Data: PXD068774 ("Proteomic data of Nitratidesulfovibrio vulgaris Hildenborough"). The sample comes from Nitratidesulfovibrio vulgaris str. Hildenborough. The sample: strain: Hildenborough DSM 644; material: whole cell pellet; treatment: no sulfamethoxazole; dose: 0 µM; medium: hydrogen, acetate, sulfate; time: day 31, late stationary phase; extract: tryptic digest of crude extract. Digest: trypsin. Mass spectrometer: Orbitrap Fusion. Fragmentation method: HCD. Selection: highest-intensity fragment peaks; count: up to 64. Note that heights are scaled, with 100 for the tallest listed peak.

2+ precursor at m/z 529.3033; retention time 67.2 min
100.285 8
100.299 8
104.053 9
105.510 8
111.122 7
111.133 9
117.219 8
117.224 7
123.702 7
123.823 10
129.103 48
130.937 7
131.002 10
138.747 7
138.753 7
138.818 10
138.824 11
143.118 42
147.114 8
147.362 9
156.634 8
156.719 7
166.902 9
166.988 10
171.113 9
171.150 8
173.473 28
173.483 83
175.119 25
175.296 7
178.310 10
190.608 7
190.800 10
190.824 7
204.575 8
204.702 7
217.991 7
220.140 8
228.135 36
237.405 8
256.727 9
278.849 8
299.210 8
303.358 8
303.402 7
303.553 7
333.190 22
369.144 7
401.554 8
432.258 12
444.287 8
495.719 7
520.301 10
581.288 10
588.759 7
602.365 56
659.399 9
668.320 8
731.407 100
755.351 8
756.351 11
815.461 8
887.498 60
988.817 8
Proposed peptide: GLGVEGLVASR
Certainty: 0.99
PTMs: none | Monoisotopic mass: 1056.5928 Da | Mass error: -0.7 ppm | Share of listed intensity explained: 39% | Cleavages seen: 7 of 10 | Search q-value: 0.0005 | Protein: Uncharacterized protein (DVU_0337, Q72F77) | Protein positions: 316-326 | Stretches of unproven order: G1-L2, G6-L7, A9-S10
Interpreted peaks:
100.285 8 ?
100.299 8 ?
104.053 9 ?
105.510 8 ?
111.122 7 ?
111.133 9 ?
117.219 8 ?
117.224 7 ?
123.702 7 ?
123.823 10 ?
129.103 48 ?
130.937 7 ?
131.002 10 ?
138.747 7 ?
138.753 7 ?
138.818 10 ?
138.824 11 ?
143.118 42 a2
147.114 8 ?
147.362 9 ?
156.634 8 ?
156.719 7 ?
166.902 9 ?
166.988 10 ?
171.113 9 b2
171.150 8 ?
173.473 28 ?
173.483 83 ?
175.119 25 y1
175.296 7 ?
178.310 10 ?
190.608 7 ?
190.800 10 ?
190.824 7 ?
204.575 8 ?
204.702 7 ?
217.991 7 ?
220.140 8 ?
228.135 36 b3
237.405 8 ?
256.727 9 ?
278.849 8 ?
299.210 8 ?
303.358 8 ?
303.402 7 ?
303.553 7 ?
333.190 22 y3
369.144 7 ?
401.554 8 ?
432.258 12 y4
444.287 8 ?
495.719 7 ?
520.301 10 p-H2O++
581.288 10 ?
588.759 7 ?
602.365 56 y6
659.399 9 ?
668.320 8 ?
731.407 100 y7
755.351 8 ?
756.351 11 ?
815.461 8 ?
887.498 60 y9
988.817 8 ?